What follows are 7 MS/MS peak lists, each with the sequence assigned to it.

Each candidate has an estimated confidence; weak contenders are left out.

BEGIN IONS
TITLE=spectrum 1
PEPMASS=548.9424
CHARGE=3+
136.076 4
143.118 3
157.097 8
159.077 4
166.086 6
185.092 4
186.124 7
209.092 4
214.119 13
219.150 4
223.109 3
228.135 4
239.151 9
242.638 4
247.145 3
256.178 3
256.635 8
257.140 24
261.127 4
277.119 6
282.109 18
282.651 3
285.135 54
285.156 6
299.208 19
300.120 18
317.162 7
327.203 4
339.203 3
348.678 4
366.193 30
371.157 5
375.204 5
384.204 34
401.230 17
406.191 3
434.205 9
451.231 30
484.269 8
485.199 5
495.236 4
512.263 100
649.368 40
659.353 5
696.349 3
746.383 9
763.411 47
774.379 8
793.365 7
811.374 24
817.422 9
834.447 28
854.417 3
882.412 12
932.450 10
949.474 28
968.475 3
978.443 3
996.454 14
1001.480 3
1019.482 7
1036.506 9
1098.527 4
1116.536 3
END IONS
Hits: {"HFVQPSDANVVREF": 0.99}
Mods: none
Elemental formula: C74H109N21O22
Theoretical neutral mass: 1643.8056 Da
Intensity explained: 86%
From protein: Translocon-associated protein subunit alpha (trap-1, Q95XT5)
Annotation:
  157.097 int. PS-CO
  166.086 y1
  185.092 int. PS
  186.124 int. NV-CO
  214.119 int. NV
  219.150 int. FV-CO
  228.135 int. VQ
  247.145 int. FV
  256.178 int. VR
  256.635 b4^2
  257.140 a2
  277.119 y2-H2O
  282.109 int. PSD-H2O
  285.135 b2
  285.156 int. ANV
  300.120 int. PSD
  348.678 b6^2
  366.193 b3-H2O
  371.157 int. PSDA
  375.204 int. FVQ
  384.204 b3
  406.191 b7^2
  434.205 y3-NH3
  451.231 y3
  484.269 a4
  485.199 int. PSDAN
  495.236 b4-NH3
  512.263 b4
  649.368 y5
  696.349 b6
  746.383 y6-NH3
  763.411 y6
  793.365 b7-H2O
  811.374 b7
  817.422 y7-NH3
  834.447 y7
  854.417 a8
  882.412 b8
  932.450 y8-NH3
  949.474 y8
  978.443 b9-H2O
  996.454 b9
  1019.482 y9-NH3
  1036.506 y9
  1116.536 y10-NH3

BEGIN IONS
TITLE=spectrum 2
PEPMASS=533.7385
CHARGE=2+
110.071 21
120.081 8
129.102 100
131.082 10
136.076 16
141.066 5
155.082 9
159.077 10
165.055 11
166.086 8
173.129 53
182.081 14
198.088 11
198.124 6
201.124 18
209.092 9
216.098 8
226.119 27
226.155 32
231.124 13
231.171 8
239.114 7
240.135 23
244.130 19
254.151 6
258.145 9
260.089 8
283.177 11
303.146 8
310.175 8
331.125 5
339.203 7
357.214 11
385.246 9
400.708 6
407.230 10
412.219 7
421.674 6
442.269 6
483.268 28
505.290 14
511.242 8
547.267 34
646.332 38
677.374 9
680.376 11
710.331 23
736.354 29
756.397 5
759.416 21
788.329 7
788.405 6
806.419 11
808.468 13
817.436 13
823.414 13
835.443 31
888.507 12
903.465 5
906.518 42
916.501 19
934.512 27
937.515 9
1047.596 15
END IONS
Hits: {"ASGDPQHAHF": 0.90}
Mods: none
Elemental formula: C46H63N15O15
Theoretical neutral mass: 1065.4628 Da
Intensity explained: 13%
From protein: K Homology domain-containing protein (CELE_E02D9.1, Q8MXD9)
Annotation:
  110.071 H immonium
  120.081 F immonium
  131.082 a2
  141.066 b2-H2O
  159.077 b2
  166.086 y1
  198.088 b3-H2O
  216.098 b3
  303.146 y2
  331.125 b4
  511.242 y4
  736.354 y6

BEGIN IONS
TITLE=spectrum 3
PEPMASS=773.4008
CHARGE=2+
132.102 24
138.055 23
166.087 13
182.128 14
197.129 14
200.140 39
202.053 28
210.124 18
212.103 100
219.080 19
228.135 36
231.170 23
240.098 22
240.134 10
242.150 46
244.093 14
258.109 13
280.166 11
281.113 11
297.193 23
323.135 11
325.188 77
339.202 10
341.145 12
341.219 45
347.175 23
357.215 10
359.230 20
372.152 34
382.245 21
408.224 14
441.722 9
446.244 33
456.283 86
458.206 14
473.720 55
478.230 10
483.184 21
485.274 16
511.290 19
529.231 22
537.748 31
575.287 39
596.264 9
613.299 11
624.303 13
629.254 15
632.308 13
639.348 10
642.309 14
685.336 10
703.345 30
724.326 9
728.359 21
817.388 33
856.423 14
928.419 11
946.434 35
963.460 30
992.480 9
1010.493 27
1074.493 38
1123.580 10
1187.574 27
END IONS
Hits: {"AM(ox)KVEGANEQIQVL": 0.99}
Mods: oxidation on M2
Elemental formula: C65H112N18O23S
Theoretical neutral mass: 1544.7868 Da
Intensity explained: 46%
Annotation:
  132.102 y1
  219.080 b2
  231.170 y2
  240.098 int. EGA-H2O
  258.109 int. EGA
  339.202 int. KVE-H2O
  341.219 y3-H2O
  347.175 b3
  357.215 int. KVE
  359.230 y3
  372.152 int. NEQ
  382.245 b4-CH4SO
  446.244 b4
  473.720 b9^2
  511.290 b5-CH4SO
  529.231 b10-NH3^2
  537.748 b10^2
  575.287 b5
  632.308 b6
  639.348 b7-CH4SO
  685.336 b7-H2O
  703.345 b7
  817.388 b8
  928.419 b9-H2O
  946.434 b9
  1010.493 b10-CH4SO
  1074.493 b10
  1123.580 b11-CH4SO
  1187.574 b11

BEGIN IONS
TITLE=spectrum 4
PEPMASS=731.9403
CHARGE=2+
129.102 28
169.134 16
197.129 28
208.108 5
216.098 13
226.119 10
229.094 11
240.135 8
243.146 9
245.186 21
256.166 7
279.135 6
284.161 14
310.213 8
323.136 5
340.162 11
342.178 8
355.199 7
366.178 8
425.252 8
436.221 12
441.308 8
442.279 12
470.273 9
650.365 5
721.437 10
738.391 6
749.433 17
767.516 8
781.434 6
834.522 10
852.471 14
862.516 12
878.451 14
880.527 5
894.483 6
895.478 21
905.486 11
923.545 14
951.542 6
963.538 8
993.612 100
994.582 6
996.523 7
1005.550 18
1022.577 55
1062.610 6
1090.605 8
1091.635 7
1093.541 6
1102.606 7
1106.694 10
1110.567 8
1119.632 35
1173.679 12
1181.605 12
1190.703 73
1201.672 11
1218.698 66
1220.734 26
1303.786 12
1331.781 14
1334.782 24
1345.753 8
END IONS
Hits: {"KNNLPERVAPVIL": 0.99}
Mods: none
Elemental formula: C66H115N19O18
Theoretical neutral mass: 1461.8667 Da
Intensity explained: 68%
From protein: Probable electron transfer flavoprotein subunit alpha, mitochondrial (F27D4.1, Q93615)
Annotation:
  169.134 int. PV-CO
  197.129 int. PV
  226.119 b2-NH3
  229.094 int. NN
  243.146 b2
  245.186 y2
  310.213 int. PVI
  340.162 b3-NH3
  342.178 int. NNL
  441.308 y4
  442.279 a4
  470.273 b4
  650.365 int. PERVAP
  767.516 y7
  852.471 b7
  923.545 a8
  951.542 b8
  993.612 y9
  994.582 a9
  1005.550 b9-NH3
  1022.577 b9
  1091.635 a10
  1102.606 b10-NH3
  1106.694 y10
  1119.632 b10
  1190.703 a11
  1201.672 b11-NH3
  1218.698 b11
  1220.734 y11
  1303.786 a12
  1331.781 b12
  1334.782 y12

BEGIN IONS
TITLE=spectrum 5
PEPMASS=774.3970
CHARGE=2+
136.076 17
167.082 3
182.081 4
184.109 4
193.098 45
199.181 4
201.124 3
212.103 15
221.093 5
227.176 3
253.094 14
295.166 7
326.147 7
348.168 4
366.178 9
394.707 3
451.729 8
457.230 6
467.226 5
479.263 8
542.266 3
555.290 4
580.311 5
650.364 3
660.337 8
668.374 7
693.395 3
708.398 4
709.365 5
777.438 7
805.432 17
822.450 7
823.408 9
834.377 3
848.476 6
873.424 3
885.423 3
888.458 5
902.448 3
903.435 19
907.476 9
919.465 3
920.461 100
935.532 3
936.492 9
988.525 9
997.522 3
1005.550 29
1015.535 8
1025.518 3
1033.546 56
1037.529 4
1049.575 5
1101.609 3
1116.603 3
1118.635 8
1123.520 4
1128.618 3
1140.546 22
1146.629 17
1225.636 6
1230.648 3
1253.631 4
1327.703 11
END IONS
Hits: {"GYPNNKTIHDLLY": 0.98}
Mods: none
Elemental formula: C71H106N18O21
Theoretical neutral mass: 1546.7780 Da
Intensity explained: 31%
From protein: Large ribosomal subunit protein uL30 (rpl-7, O01802)
Annotation:
  136.076 Y immonium
  182.081 y1
  193.098 a2
  221.093 b2
  295.166 y2
  326.147 int. PNN
  366.178 int. IHD
  467.226 int. TIHD
  479.263 int. IHDL
  555.290 int. PNNKT
  660.337 y5
  668.374 int. PNNKTI
  888.458 b8
  997.522 a9
  1025.518 b9
  1116.603 y9
  1123.520 b10-NH3
  1140.546 b10
  1225.636 a11
  1230.648 y10
  1253.631 b11
  1327.703 y11

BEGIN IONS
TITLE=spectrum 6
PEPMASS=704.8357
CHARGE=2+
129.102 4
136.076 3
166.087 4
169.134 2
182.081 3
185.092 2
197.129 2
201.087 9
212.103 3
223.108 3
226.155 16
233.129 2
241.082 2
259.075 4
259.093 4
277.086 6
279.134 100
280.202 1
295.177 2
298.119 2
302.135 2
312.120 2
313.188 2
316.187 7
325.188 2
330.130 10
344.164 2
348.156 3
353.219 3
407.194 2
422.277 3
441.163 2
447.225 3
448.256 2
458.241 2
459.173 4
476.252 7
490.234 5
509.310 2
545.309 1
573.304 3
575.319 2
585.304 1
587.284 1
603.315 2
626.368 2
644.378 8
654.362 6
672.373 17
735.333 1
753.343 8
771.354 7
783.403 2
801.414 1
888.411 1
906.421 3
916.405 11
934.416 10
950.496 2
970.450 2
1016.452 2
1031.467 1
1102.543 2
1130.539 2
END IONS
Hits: {"(ac)-SAEEPKSYPVPY": 0.99}
Mods: acetylation on the N-terminus
Elemental formula: C65H93N13O22
Theoretical neutral mass: 1407.6558 Da
Intensity explained: 72%
From protein: 32 kDa beta-galactoside-binding lectin (lec-1, P36573)
Annotation:
  136.076 Y immonium
  169.134 int. PV-CO
  182.081 y1
  197.129 int. PV
  201.087 b2
  226.155 int. PK
  241.082 int. EE-H2O
  259.093 int. EE
  279.134 y2
  295.177 int. PKS-H2O
  302.135 a3
  312.120 b3-H2O
  313.188 int. PKS
  330.130 b3
  348.156 int. SYP
  441.163 b4-H2O
  447.225 int. SYPV
  459.173 b4
  476.252 int. PKSY
  573.304 int. PKSYP
  672.373 int. PKSYPV
  753.343 b7-H2O
  771.354 b7
  906.421 a8
  916.405 b8-H2O
  934.416 b8
  950.496 y8
  1031.467 b9
  1102.543 a10
  1130.539 b10

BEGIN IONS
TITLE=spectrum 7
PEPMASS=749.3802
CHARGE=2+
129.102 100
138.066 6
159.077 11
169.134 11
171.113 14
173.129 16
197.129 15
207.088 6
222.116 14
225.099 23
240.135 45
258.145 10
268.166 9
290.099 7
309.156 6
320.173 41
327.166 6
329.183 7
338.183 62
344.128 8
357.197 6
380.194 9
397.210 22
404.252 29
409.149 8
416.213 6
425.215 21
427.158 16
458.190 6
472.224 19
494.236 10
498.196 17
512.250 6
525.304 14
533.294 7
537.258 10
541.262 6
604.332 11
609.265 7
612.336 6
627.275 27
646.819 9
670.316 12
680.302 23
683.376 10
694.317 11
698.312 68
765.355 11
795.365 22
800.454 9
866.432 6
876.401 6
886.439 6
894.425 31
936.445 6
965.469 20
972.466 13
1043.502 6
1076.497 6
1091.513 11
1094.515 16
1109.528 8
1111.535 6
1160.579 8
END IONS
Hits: {"SLHSSDAPVAEKSAV": 0.99}
Mods: none
Elemental formula: C63H104N18O24
Theoretical neutral mass: 1496.7471 Da
Intensity explained: 63%
From protein: Eukaryotic translation initiation factor 4E-1 (ife-1, O45551)
Annotation:
  159.077 int. SA
  169.134 int. PV-CO
  171.113 y2-H2O
  173.129 a2
  197.129 int. PV
  207.088 int. HS-H2O
  225.099 int. HS
  258.145 y3-H2O
  268.166 int. APV
  290.099 int. SSD
  320.173 b3-H2O
  329.183 int. AEK
  338.183 b3
  397.210 int. PVAE
  404.252 y4
  416.213 int. AEKS
  425.215 b4
  427.158 int. HSSD
  494.236 b5-H2O
  512.250 b5
  525.304 int. PVAEK
  533.294 y5
  604.332 y6
  609.265 b6-H2O
  612.336 int. PVAEKS
  627.275 b6
  670.316 a7
  680.302 b7-H2O
  698.312 b7
  795.365 b8
  800.454 y8
  894.425 b9
  965.469 b10
  1076.497 b11-H2O
  1094.515 b11
  1160.579 y12

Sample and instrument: Source species: Caenorhabditis elegans. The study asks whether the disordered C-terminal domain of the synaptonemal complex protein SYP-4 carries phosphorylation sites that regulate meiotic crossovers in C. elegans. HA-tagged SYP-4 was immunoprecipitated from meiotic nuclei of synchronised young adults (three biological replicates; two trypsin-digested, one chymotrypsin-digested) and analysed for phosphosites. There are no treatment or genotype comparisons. Peptides were produced with chymotrypsin as the protease.